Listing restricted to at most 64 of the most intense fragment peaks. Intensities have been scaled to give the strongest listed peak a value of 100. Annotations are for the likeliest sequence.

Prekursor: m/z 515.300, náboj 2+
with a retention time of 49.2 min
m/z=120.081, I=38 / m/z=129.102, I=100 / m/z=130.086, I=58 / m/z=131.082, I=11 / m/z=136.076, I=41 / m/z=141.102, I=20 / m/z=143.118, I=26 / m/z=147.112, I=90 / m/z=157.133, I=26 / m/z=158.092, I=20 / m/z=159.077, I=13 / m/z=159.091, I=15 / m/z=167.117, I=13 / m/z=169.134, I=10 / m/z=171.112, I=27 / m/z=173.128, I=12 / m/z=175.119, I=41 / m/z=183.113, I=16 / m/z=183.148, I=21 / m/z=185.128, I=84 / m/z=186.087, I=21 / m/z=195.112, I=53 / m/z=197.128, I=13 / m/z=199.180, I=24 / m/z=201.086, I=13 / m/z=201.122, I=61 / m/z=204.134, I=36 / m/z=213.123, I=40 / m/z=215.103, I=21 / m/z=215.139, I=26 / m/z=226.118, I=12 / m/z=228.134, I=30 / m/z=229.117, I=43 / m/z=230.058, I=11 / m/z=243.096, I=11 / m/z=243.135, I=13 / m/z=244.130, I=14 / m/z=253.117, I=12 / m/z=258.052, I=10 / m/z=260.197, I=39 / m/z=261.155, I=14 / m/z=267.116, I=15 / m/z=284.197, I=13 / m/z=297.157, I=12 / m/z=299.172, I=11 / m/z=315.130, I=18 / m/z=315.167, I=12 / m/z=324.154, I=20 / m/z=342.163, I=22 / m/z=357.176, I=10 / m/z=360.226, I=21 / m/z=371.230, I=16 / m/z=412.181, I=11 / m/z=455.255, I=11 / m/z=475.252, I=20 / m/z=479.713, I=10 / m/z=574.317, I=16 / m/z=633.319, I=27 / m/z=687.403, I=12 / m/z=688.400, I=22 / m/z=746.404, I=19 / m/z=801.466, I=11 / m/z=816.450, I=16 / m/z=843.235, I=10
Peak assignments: 147.112 (y1) | 204.134 (y2) | 360.226 (y4) | 475.252 (y5) | 633.319 (y7) | 746.404 (y8) | 171.112 (b2) | 284.197 (b3) | 129.102 (y1-H2O) | 130.086 (y1-NH3) | 143.118 (a2)
Plausible peptides:
1) VAILGTN(deam)GVGK [0.98]
Modified residues: deamidation on N7 | Molecular formula: C45H80N12O15 | Matched intensity: 28% | Backbone bonds with an ion: 7 of 10 | Protein: Probable ATP-binding protein YbiT (PMI1257, B4ETY7) | Residues: 349-359 | Neutral mass: 1028.585 Da | Order not fixed by the main ion series: V1-A2, G5-T6, G8-V9

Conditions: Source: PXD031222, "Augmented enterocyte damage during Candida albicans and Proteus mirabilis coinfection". Species listed for the study: Candida albicans and Proteus mirabilis HI4320. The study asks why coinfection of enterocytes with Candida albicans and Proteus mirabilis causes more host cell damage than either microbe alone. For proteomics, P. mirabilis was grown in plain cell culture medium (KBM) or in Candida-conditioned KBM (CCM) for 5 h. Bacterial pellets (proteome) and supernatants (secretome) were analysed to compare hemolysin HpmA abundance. Sample conditions: strain: HI4320; medium: KBM cell culture medium; treatment: none (unconditioned medium); time: 5 h. Protein digestion was performed with trypsin. Acquisition was done on Q Exactive HF.